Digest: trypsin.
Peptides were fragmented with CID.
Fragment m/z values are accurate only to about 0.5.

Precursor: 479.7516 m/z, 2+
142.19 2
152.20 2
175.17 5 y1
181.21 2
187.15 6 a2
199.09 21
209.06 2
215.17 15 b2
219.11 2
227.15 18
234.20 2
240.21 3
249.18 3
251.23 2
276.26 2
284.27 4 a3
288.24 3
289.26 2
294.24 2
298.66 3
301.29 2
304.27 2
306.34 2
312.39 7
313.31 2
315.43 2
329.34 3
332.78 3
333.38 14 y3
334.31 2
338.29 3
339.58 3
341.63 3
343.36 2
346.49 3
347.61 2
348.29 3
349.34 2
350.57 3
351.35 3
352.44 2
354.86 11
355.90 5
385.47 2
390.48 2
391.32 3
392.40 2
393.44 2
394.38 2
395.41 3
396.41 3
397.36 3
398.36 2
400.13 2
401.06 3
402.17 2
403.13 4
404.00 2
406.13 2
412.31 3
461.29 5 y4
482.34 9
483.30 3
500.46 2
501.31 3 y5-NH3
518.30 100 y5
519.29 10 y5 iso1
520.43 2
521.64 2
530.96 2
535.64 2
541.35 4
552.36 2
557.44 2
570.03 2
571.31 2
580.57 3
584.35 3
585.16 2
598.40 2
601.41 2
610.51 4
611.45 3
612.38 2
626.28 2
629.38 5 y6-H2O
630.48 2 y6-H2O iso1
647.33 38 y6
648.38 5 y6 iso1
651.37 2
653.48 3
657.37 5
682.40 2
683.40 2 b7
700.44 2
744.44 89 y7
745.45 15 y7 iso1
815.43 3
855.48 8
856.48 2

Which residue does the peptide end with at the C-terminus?
The residue is arginine (R).

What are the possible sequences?
LTPEGQGTR
ID confidence: 99%

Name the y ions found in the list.
y1, y3, y4, y5, y6 and y7.